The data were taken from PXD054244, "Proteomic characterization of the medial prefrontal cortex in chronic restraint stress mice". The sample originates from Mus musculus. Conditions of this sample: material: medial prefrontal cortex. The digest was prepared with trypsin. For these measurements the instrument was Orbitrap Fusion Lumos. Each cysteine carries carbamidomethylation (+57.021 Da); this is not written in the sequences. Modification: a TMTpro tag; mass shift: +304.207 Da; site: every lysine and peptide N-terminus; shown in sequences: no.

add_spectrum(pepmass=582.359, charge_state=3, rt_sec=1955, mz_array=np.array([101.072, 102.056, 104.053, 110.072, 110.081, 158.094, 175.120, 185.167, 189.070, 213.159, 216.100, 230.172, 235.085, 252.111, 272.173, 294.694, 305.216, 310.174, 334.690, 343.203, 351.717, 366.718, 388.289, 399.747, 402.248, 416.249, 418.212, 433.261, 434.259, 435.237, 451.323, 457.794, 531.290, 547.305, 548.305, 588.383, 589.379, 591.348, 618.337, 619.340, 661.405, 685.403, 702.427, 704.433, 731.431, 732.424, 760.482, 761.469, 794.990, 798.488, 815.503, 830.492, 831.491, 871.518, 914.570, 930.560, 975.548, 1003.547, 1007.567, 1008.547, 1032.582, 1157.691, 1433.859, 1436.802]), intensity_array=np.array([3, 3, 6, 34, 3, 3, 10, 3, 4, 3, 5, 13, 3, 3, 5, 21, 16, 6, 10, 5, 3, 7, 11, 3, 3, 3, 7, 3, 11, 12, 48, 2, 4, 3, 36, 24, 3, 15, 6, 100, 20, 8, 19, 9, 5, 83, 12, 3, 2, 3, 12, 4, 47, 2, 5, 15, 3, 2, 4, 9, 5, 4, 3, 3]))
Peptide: ENAIVVLNHK
Confidence: 99%
Lower-ranked matches: -
Chemical formula: C66[13C]14H135N17[15N]4O21 | Calculated monoisotopic mass: 1744.0492 Da | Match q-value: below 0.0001 | Source protein: 1-acyl-sn-glycerol-3-phosphate acyltransferase delta (Agpat4, Q8K4X7) | Measured neutral mass: 1744.055 Da | Order not shown by the fragments: none
Marked peaks: {"Imm-E": 102.056, "Imm-H": 110.072, "IV-CO internal": 185.167, "IV internal": 213.159, "NH internal": 252.111, "y2^2": 294.694, "intact tag": 305.216, "y3-NH3^2": 343.203, "y3^2": 351.717, "y4-NH3^2": 399.747, "b1": 434.259, "y1": 451.323, "y5^2": 457.794, "b2": 548.305, "y2": 588.383, "a3": 591.348, "b3": 619.340, "y3-NH3": 685.403, "y3": 702.427, "a4": 704.433, "b4": 732.424, "y4-NH3": 798.488, "y4": 815.503, "b5": 831.491, "y5": 914.570, "b6": 930.560, "b8": 1157.691}